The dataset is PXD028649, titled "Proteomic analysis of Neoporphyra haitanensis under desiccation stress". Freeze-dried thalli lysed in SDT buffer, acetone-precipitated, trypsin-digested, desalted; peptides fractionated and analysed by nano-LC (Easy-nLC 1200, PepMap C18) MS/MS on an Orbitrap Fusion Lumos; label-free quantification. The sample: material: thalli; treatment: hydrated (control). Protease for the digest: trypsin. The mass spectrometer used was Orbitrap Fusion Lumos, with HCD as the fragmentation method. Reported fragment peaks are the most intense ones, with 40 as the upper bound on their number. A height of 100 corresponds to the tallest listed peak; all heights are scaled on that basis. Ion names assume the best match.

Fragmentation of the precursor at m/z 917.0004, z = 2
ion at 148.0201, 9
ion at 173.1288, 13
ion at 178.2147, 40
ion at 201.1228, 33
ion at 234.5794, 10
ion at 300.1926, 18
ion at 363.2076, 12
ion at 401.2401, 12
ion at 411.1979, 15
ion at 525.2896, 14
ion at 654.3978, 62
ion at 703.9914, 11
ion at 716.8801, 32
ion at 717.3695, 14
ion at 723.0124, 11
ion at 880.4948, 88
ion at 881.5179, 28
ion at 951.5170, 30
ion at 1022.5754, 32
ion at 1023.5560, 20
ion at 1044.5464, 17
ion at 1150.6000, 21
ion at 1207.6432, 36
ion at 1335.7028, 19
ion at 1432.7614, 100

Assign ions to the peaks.
654.3978 is y6, 880.4948 is y8, 951.5170 is y9, 1022.5754 is y10, 1150.6000 is y12, 1207.6432 is y13, 1335.7028 is y15, 1432.7614 is y16, 716.8801 is y16++, 201.1228 is b2, 300.1926 is b3, 401.2401 is b4, 173.1288 is a2, 411.1979 is int. PGAGGA

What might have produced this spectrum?
SLVTPGAGGAAAPEPPATLR (prob. 99%)